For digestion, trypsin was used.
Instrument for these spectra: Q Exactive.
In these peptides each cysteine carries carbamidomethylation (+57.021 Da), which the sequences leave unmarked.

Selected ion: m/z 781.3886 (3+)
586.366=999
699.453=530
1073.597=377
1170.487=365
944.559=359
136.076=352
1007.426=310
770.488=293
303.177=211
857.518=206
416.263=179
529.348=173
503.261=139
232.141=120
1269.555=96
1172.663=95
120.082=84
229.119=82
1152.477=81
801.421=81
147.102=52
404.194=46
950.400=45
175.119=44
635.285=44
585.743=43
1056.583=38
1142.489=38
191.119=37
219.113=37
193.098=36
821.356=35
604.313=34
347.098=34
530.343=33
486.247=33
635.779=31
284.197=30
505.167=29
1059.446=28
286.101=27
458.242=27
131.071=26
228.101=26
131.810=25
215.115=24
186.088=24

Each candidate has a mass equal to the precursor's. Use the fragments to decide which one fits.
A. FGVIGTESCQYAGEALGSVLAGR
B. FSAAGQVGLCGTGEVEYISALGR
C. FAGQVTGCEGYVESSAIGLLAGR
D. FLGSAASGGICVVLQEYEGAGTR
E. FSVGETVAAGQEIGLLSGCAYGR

Best fit: C

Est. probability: 99%
Interpreted peaks:
- 586.366: y6
- 699.453: y7
- 1073.597: y11
- 1170.487: b11
- 944.559: y10
- 136.076: immonium Y
- 1007.426: b10
- 770.488: y8
- 303.177: y3
- 857.518: y9
- 416.263: y4
- 529.348: y5
- 503.261: b5
- 232.141: y2
- 1269.555: b12
- 1172.663: y12
- 120.082: immonium F
- 229.119: int VE
- 1152.477: b11-H2O
- 404.194: b4
- 950.400: b9
- 175.119: y1
- 1056.583: y11-NH3
- 1142.489: a11
- 191.119: a2
- 219.113: b2
- 821.356: b8
- 604.313: b6
- 284.197: int IGL
- 215.115: y2-NH3
- 186.088: int GQ